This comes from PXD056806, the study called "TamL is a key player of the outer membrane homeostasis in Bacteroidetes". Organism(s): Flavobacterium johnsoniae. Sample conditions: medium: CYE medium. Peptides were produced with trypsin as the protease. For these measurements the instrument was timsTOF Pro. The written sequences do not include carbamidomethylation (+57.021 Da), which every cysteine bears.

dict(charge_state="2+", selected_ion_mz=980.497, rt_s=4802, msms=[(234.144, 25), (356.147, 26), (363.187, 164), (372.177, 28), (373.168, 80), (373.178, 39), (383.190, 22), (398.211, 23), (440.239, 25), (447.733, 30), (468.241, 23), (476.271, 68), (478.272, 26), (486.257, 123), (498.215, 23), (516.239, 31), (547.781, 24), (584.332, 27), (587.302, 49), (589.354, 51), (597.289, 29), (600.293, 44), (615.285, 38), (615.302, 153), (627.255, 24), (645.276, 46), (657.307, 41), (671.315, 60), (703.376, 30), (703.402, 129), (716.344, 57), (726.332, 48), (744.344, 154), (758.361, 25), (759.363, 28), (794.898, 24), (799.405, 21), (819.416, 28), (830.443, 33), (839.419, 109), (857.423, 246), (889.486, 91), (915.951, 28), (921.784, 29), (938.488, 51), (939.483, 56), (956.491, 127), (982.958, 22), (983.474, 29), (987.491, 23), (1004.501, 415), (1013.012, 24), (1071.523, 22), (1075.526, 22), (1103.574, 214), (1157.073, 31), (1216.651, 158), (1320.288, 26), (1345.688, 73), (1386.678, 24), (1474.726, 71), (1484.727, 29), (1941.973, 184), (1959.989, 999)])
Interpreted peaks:
- 234.14: y2
- 363.19: y3
- 476.27: y4
- 589.35: y5
- 703.40: y6
- 889.49: y7
- 1004.50: y8
- 1103.57: y9
- 1216.65: y10
- 1345.69: y11
- 1474.73: y12
- 373.17: b4
- 486.26: b5
- 615.30: b6
- 744.34: b7
- 857.42: b8
- 956.49: b9
- 1071.52: b10
- 1484.73: b13
- 987.49: y8-17
- 468.24: b5-18
- 597.29: b6-18
- 726.33: b7-18
- 839.42: b8-18
- 938.49: b9-18
- 587.30: a6
- 716.34: a7
- 1959.99: precursor
- 372.18: internal LEE
- 939.48: b9-18 iso1
Shortlist:
1) VSADLEELVDWNLIESK | 99%
Modified residues: none; Formula: C87H138N20O31; Calculated mass: 1958.9837 Da; Explained intensity: 77%; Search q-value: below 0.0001; Species: Flavobacterium johnsoniae; Measured neutral mass: 1958.979 Da